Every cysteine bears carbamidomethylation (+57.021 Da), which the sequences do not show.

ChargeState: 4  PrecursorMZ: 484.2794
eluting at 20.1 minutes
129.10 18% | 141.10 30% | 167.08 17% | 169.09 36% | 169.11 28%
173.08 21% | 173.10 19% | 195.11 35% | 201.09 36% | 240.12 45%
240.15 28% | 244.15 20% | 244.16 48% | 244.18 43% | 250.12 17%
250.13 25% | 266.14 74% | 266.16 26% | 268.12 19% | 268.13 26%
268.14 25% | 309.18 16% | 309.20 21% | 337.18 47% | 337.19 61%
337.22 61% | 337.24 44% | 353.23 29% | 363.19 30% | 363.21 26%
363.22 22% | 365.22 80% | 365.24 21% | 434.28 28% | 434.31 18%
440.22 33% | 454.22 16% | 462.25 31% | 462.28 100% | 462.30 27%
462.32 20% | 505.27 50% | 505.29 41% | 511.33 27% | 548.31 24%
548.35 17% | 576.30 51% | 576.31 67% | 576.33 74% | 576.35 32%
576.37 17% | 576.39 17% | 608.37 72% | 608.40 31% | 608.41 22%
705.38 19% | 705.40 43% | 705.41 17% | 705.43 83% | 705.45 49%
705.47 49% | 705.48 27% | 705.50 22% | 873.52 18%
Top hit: AEPAAPPAAPSTPAPPPAVPK
Confidence: 90%
Lower-ranked matches: n/a
Molecular formula: C89H140N22O26; Error: +29.7 ppm; Explained intensity: 18%; Bond coverage: 8 of 20; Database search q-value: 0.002; Residues the ladder does not order: A1-E2, P3-A5, P6-A8, A9-T12, P13-A14, P17-V19, P20-K21
Ion assignments: y2 (244.16) | y5 (511.33) | y6 (608.37) | y7 (705.43) | y7^2+ (353.23) | y9 (873.52) | b2 (201.09) | b5 (440.22) | b8 (705.38) | y1-H2O (129.10) | a2 (173.10)

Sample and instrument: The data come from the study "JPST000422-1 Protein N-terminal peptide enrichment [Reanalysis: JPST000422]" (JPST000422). Sample conditions: run type: fraction series; organism: Homo sapiens; strain: HEK293T; material: cells; extract: TrypN digest, SCX salt gradient fractionation; fraction: SCX fraction 15. For digestion, trypsin was used. Instrument of acquisition: Orbitrap Fusion Lumos.